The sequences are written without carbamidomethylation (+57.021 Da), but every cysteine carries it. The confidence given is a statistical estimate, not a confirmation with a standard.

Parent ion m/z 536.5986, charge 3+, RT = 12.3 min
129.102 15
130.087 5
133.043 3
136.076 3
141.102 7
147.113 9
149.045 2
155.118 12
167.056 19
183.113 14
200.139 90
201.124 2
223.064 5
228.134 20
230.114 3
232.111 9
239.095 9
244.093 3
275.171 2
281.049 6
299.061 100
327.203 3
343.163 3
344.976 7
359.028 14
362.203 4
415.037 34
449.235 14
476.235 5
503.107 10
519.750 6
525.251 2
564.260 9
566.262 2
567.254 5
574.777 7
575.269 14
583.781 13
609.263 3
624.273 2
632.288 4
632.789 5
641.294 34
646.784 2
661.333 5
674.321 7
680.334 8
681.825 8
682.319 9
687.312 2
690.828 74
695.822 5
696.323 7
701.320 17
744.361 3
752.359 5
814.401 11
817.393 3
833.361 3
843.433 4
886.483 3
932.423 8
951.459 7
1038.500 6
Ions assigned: 129.102 y1-H2O; 130.087 y1-NH3; 147.113 y1; 200.139 a2; 228.134 b2; 244.093 int. DQ; 275.171 y2; 327.203 b3; 343.163 int. VDQ; 362.203 y3; 449.235 y4; 476.235 y8^2; 519.750 y9^2; 564.260 y5; 574.777 y10-H2O^2; 575.269 y10-NH3^2; 583.781 y10^2; 632.288 y11-H2O^2; 632.789 y11-H2O^2 iso1; 641.294 y11^2; 681.825 y12-H2O^2; 682.319 y12-NH3^2; 690.828 y12^2; 701.320 y6; 814.401 y7; 951.459 y8; 1038.500 y9
Putative IDs:
1. NIVDQSHLHDSSQK (firm)
Explained intensity: 54%
Backbone bonds with an ion: 12 of 13
Source protein: Phosphoinositide 3-kinase regulatory subunit 4 (PIK3R4, Q99570)
Position in protein: 803-816
Species: Homo sapiens
Observed mass: 1606.774 Da
Order not fixed by the main ion series: N1-I2

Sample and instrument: Derived from Homo sapiens. Sample conditions: run type: fraction series; strain: Hep3B; material: cells; health: hepatocellular carcinoma; method: Q Exactive, data-dependent LC-MS/MS; fraction: fraction 21. Spectra were acquired by HCD fragmentation.